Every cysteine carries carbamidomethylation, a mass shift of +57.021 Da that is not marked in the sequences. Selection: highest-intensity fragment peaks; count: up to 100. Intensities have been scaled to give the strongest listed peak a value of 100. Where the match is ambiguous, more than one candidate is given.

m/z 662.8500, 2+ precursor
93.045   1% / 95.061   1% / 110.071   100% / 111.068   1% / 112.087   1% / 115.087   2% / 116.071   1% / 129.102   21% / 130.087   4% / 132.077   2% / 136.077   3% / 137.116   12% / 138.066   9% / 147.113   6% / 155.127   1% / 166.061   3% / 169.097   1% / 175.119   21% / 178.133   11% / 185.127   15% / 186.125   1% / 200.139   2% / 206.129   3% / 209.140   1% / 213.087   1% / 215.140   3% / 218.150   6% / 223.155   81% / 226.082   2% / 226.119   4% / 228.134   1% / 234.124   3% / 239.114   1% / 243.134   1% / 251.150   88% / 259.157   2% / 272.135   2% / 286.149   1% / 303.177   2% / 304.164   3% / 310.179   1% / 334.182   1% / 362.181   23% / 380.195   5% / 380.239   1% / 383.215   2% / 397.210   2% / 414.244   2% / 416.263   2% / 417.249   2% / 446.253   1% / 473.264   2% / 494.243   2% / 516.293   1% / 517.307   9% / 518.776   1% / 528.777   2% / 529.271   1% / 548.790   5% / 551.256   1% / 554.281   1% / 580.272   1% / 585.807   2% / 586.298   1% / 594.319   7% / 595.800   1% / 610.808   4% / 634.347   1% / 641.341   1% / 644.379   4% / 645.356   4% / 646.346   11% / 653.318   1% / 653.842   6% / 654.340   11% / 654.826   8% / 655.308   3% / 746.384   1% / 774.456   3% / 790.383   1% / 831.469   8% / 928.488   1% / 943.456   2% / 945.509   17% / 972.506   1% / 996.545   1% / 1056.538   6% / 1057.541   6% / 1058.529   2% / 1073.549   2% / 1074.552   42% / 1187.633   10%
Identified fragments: y(1) +R at 175.119, y(2) +Q at 303.177, y(3) +L at 416.263, y(4) +T at 517.307, y(5) +E at 646.346, y(6) +K at 774.456, y(7) +G at 831.469, y(8) +N at 945.509, y(8)++ at 473.264, y(9) +E at 1074.552, y(10) +L at 1187.633, y(10)++ at 594.319, b(2) +HL at 251.150, b(3) +E at 380.195, b(4) +N at 494.243, b(5) +G at 551.256, y(2)-NH3 at 286.149, y(8)-NH3 at 928.488, y(9)-H2O at 1056.538, y(9)-NH3 at 1057.541, y(9)-H2O++ at 528.777, y(9)-NH3++ at 529.271, y(10)-NH3++ at 585.807, b(3)-H2O at 362.181, b(7)-H2O at 790.383, a(2) at 223.155, p-H2O++ at 653.842, p-NH3++ at 654.340, int GK at 186.125, int TL at 215.140, int LE at 243.134, imm(H) at 110.071, imm(R-NH3) at 112.087
ID: HLENGKETLQR (99%)
Error: -3.1 ppm; Cleavages seen: 10 of 10; Residues the ladder does not order: none

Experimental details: Origin (species): Homo sapiens. Conditions of this sample: material: eutopic endometrial stromal cells; method: SILAC spike-in standard, Q Exactive LC-MS/MS. Ions fragmented via HCD.